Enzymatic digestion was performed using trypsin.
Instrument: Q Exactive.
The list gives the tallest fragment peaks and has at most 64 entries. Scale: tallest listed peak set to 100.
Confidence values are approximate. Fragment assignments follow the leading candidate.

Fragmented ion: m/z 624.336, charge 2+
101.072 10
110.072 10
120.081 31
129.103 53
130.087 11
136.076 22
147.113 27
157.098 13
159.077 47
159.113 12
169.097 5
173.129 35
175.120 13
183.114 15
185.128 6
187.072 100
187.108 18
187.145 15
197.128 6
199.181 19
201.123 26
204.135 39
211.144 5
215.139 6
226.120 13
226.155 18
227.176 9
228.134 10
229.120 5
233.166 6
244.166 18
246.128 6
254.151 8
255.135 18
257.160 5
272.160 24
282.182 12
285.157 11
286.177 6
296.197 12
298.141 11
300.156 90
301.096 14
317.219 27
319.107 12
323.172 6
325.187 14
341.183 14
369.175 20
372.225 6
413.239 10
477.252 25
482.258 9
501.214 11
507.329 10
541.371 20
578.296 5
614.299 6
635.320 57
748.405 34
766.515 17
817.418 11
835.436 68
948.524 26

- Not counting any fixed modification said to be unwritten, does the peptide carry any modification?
  Yes. What should be reported: carbamidomethylation on C9.

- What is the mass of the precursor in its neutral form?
  Mass (neutral) 1246.657 Da, computed as (m/z − 1.00728) × 2.

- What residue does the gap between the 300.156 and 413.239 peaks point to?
  That is a gap of 113.083, so it matches leucine or isoleucine (L/I) (residue mass 113.084).

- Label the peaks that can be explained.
  147.113 y1; 204.135 y2; 317.219 y3; 477.252 y4; 578.296 y5; 635.320 y6; 748.405 y7; 835.436 y8; 948.524 y9; 187.072 b2; 300.156 b3; 413.239 b4; 129.103 y1-H2O; 130.087 y1-NH3; 187.108 y2-NH3; 817.418 y8-H2O; 482.258 b5-H2O; 159.077 a2; 272.160 a3; 173.129 internal LS-CO; 183.114 internal LS-H2O; 185.128 internal AL; 199.181 internal LL-CO; 201.123 internal LS; 227.176 internal LL; 301.096 internal GTC(+57.02)-H2O; 319.107 internal GTC(+57.02)

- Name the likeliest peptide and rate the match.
  DALLSLGTC(+57.02)LGK
Reliability: very strong

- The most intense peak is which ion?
  At m/z 187.072 the ion is b2, which denotes the first 2 residues (DA), charge 1+.

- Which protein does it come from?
  60S ribosome subunit biogenesis protein NIP7 (NCU00105, Q7RYM3), residues 62 to 73.

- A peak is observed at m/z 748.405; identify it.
  m/z 748.405 is y7: the last 7 residues (LGTCLGK), charge 1+.

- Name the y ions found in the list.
  y1, y2, y3, y4, y5, y6, y7, y8 and y9.